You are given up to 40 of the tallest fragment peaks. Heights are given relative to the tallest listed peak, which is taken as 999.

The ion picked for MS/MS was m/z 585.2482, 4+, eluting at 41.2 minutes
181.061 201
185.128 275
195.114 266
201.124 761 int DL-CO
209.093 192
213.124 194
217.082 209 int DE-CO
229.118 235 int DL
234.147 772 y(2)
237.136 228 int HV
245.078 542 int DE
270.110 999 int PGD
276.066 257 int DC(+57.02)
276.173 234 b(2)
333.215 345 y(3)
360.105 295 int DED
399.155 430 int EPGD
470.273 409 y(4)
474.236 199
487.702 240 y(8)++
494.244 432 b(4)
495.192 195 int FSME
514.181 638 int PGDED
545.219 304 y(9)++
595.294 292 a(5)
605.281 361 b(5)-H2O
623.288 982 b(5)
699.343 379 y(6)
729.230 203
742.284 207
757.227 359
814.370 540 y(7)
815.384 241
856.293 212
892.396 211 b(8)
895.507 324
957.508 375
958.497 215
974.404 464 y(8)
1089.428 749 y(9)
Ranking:
* KFSMEPGDEDLDC(+57.02)DNDHVSK (99%)
Formula: C95H144N26O39S2; Calculated mass: 2336.9525 Da; Error: +4.8 ppm; Matched intensity: 77%; Cleavages seen: 11 of 19; From protein: Transcription cofactor vestigial-like protein 4 (VGLL4, Q14135); Species: Homo sapiens; Neutral mass: 2336.964 Da; Order not shown by the fragments: K1-F2, S3-M4, P6-D8, E9-L11, N15-D16, S19-K20

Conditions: The sample comes from Homo sapiens. Sample details: material: cultured colon cancer cells; method: Q Exactive LC-MS/MS. The enzyme used for digestion was trypsin. Fragmentation used: HCD.